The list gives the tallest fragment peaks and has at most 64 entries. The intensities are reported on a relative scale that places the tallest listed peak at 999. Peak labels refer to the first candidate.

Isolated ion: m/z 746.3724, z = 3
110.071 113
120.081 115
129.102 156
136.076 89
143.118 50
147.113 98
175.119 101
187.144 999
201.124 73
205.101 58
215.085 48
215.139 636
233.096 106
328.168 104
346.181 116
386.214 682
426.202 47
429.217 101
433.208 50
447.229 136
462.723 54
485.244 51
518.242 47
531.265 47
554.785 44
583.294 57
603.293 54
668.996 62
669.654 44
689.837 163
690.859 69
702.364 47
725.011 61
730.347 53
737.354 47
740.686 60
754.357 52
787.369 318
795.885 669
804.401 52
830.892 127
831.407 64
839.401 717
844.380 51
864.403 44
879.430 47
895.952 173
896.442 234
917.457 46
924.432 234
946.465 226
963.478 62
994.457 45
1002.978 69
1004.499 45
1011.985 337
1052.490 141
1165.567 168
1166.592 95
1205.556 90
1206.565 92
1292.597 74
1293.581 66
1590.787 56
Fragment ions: imm H at 110.07 | y1 at 175.12 | a2 at 187.14 | internal LS at 201.12 | internal MT-CO at 205.10 | internal MT-H2O at 215.09 | b2 at 215.14 | internal MT at 233.10 | b3-H2O at 328.17 | b3 at 346.18 | y3 at 386.21 | internal PDNV at 426.20 | b4-H2O at 429.22 | b4 at 447.23 | y9^2 at 462.72 | y10-NH3^2 at 518.24 | y11^2 at 583.29 | y13^2 at 689.84 | y7 at 730.35 | parent-NH3^3 at 740.69 | y8 at 787.37 | y15^2 at 795.89 | y16-NH3^2 at 830.89 | y16^2 at 839.40 | y17^2 at 895.95 | b18-H2O^2 at 917.46 | y9 at 924.43 | y18^2 at 946.47 | y19-H2O^2 at 1002.98 | y19^2 at 1011.99 | y10 at 1052.49 | y11 at 1165.57 | y15 at 1590.79
Proposed peptides:
* TIMTLSPDNVLQHGGATDPNR 0.99
Formula: C93H153N29O33S | Precursor error: +2.1 ppm | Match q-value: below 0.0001 | Measured neutral mass: 2236.095 Da

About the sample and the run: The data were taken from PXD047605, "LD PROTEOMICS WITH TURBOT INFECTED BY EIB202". The specimen is from Scophthalmus maximus. Experimental condition: material: liver lipid droplets; time: 48 hours post-injection; treatment: PBS injection (control). The proteins had been digested by trypsin. The instrument in this experiment was Q Exactive HF; ions were fragmented by HCD.